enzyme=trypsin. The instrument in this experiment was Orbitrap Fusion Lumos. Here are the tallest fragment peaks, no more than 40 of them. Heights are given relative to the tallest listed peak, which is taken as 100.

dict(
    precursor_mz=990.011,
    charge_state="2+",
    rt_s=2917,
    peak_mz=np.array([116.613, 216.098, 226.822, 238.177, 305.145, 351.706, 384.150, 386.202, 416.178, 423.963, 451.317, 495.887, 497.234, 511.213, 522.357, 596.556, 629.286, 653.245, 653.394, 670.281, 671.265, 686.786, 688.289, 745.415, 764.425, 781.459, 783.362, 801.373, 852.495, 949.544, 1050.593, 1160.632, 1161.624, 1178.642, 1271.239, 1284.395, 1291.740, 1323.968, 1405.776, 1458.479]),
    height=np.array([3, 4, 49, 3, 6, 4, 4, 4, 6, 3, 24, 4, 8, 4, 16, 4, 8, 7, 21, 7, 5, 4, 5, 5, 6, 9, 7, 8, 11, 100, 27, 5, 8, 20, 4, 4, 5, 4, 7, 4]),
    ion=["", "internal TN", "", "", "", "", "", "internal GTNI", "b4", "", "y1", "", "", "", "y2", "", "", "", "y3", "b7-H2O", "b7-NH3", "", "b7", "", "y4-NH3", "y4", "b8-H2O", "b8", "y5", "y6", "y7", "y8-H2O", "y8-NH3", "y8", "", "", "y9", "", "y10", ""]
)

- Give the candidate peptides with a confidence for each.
  TADQGTNIQTPAQMAK[TMTpro] (firm)

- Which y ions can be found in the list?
  y1, y2, y3, y4, y5, y6, y7, y8, y9 and y10.